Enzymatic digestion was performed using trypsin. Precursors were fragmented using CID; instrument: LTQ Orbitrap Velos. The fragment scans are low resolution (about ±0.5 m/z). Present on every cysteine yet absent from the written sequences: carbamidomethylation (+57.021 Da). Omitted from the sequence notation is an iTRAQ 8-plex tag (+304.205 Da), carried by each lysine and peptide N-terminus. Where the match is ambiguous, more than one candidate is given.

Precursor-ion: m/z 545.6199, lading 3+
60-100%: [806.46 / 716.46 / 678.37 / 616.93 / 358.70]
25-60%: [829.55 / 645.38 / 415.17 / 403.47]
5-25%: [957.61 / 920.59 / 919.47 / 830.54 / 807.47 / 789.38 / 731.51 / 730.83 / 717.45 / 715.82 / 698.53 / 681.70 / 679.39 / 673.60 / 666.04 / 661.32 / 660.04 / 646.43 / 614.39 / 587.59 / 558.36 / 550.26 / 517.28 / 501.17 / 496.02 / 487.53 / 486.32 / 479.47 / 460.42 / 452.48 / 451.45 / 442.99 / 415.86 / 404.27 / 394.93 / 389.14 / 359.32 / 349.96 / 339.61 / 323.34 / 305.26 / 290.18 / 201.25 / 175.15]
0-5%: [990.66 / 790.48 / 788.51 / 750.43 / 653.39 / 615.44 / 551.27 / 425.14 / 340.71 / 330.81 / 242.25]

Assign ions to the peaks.
y1 at 175.15, y2 at 290.18, y4 at 550.26, y5 at 678.37, y5 2+ at 339.61, y6 at 806.46, y7 at 919.47, y7 2+ at 460.42, y8 at 990.66, y8 2+ at 496.02, b2 at 517.28, b3 at 645.38, b3 2+ at 323.34, b4 at 716.46, b4 2+ at 358.70, b5 at 829.55, b5 2+ at 415.17, b6 at 957.61, b6 2+ at 479.47, b8 2+ at 616.93, b9 2+ at 673.60, b10 2+ at 730.83, y5-NH3 at 661.32, y6-NH3 at 789.38, y6-H2O 2+ at 394.93, y7-H2O 2+ at 451.45, y3 or y6 2+ at 403.47, y4 M+1 at 551.27, b3 M+1 at 646.43, y5 M+1 at 679.39, b4 M+1 at 717.45, y6-NH3 M+1 at 790.48, y6 M+1 at 807.47, b5 M+1 at 830.54, y7 M+1 at 920.59

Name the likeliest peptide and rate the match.
#1 PDQALQQM[Oxidation]LDR (prob. 99%)